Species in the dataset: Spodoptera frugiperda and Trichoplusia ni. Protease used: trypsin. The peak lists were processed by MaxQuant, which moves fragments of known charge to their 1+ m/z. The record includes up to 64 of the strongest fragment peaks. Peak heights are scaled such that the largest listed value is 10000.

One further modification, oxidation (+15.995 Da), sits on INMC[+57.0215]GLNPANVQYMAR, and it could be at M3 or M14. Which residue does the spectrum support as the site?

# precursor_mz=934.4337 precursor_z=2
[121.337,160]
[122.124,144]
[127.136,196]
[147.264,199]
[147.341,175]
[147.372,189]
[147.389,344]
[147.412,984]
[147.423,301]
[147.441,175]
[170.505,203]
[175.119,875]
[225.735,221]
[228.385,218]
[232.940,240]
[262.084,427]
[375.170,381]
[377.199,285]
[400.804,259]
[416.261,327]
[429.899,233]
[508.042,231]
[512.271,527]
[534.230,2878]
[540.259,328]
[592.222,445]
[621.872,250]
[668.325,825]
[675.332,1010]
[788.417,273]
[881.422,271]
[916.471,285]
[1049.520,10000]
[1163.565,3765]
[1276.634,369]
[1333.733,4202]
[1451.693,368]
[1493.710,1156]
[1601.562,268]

ion(s): y9 at 1049.520, y10 at 1163.565 and y13 at 1493.710 | fits: M3 | does not fit: M14. The site of modification is M3; the peptide is INM[+15.9949]C[+57.0215]GLNPANVQYMAR.

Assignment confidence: confident, 99%
Fragment ions: {"175.119": "y1", "262.084": "NM[+15.9949] internal", "375.170": "b3", "377.199": "y3", "540.259": "y4", "592.222": "b5", "668.325": "y5", "881.422": "y7", "1049.520": "y9", "1163.565": "y10", "1276.634": "y11", "1493.710": "y13"}